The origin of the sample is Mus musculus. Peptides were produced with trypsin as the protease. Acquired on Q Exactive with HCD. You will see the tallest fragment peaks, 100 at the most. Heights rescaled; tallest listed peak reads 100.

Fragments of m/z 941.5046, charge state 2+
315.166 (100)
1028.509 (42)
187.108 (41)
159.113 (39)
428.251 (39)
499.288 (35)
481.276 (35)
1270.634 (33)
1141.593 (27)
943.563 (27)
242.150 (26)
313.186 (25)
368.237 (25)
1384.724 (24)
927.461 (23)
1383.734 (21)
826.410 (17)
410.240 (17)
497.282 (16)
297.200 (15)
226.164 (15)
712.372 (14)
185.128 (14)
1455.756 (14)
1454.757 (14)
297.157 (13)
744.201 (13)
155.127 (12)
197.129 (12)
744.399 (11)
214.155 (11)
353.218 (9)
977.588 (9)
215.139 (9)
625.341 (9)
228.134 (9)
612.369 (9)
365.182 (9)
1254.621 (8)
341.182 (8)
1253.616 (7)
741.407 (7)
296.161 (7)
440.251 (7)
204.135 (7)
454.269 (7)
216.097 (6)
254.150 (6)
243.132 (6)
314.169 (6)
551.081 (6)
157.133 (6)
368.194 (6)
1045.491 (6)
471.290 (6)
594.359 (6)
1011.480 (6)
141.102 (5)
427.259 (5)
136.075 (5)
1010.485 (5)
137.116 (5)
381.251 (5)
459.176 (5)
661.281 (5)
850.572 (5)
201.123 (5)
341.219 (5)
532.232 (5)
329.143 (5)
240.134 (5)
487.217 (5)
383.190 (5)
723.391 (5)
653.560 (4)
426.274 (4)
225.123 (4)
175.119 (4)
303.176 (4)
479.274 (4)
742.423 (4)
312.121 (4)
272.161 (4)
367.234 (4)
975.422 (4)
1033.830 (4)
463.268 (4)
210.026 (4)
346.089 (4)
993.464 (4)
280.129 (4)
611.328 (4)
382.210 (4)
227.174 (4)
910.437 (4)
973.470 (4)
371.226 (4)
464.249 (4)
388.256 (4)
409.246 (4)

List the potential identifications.
SVQLAIEITTNSQEAAAK[+8.0142]
Assignment confidence: 0.99
Could also be: none in contention

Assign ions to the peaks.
{"137.116": "y1-H2O", "155.127": "y1", "157.133": "internal LA-CO", "159.113": "a2", "185.128": "internal LA", "187.108": "b2", "197.129": "internal IT-H2O", "214.155": "internal QL-CO", "215.139": "internal IT", "216.097": "internal TN", "225.123": "internal IE-H2O", "226.164": "y2", "228.134": "internal VQ", "242.150": "internal QL", "243.132": "internal IE", "296.161": "internal AIE-H2O", "297.157": "b3-H2O", "297.200": "y3", "313.186": "internal QLA", "314.169": "internal AIE", "315.166": "b3", "329.143": "internal QEA", "341.219": "internal VQL", "368.237": "y4", "410.240": "b4-H2O", "426.274": "internal QLAI", "428.251": "b4", "471.290": "a5", "479.274": "y5-H2O", "481.276": "b5-H2O", "497.282": "y5", "499.288": "b5", "594.359": "b6-H2O", "612.369": "b6", "625.341": "y6", "712.372": "y7", "741.407": "b7", "826.410": "y8", "910.437": "y9-NH3", "927.461": "y9", "1011.480": "y10-NH3", "1028.509": "y10", "1141.593": "y11", "1253.616": "y12-NH3", "1254.621": "y12-NH3 M+1", "1270.634": "y12", "1383.734": "y13", "1454.757": "y14", "1455.756": "y14 M+1"}

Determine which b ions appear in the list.
b2, b3, b4, b5, b6 and b7.

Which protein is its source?
Major vault protein (Mvp, Q9EQK5), residues 657 to 674.

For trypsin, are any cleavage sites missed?
It has none.